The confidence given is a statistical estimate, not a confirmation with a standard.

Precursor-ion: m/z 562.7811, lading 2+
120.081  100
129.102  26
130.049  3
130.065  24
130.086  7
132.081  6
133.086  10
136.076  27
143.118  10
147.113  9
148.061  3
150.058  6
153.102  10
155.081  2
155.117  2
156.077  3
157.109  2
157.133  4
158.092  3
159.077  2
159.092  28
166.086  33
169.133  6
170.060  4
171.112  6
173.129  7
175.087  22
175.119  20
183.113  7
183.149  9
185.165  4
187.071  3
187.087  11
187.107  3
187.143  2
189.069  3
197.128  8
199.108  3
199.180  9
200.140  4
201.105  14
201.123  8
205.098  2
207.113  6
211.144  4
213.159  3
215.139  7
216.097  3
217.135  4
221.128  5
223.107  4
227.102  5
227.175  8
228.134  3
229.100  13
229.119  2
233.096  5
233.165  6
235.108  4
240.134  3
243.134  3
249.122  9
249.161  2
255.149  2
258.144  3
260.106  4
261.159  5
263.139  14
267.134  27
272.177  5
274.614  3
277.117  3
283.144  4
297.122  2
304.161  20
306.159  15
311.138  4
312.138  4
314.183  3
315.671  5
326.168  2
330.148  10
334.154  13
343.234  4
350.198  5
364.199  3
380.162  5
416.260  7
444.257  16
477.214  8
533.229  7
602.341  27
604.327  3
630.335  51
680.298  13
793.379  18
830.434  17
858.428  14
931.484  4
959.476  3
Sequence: RSSLWPMTF (high)
Formula: C52H77N13O13S; Calculated monoisotopic mass: 1123.5485 Da; Precursor error: -0.7 ppm; Matched intensity: 40%; Bonds covered: 5 of 8; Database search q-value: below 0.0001; From protein: NADH dehydrogenase [ubiquinone] iron-sulfur protein 7, mitochondrial (Ndufs7, Q9DC70); Species: Mus musculus; Neutral mass: 1123.548 Da
Marked peaks:
mz,ion
120.081,imm F
630.335,b5
166.086,y1
159.092,imm W
267.134,y2
602.341,a5
830.434,a7
444.257,b4
858.428,b7
330.148,internal PMT
249.122,y2-H2O
477.214,y4-H2O
416.260,a4
380.162,y3-H2O
315.671,b5++
931.484,a8
312.138,internal PMT-H2O
364.199,b6++
959.476,b8

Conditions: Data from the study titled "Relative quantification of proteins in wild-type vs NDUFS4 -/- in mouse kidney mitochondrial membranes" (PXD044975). The material is from Mus musculus. Kidney mitochondrial membranes (20 µg) digested with trypsin in 0.5% deoxycholate for 48 h; deoxycholate removed by ethyl acetate extraction; nano C18 reverse-phase LC, 84 min gradient; Q Exactive Plus, HCD top-10 DDA, label-free. Sample conditions: material: kidney mitochondrial membranes; genotype: wild type; health: healthy; time: age 4-5 weeks. Digestion was done with trypsin. The technique used to fragment the peptides was HCD.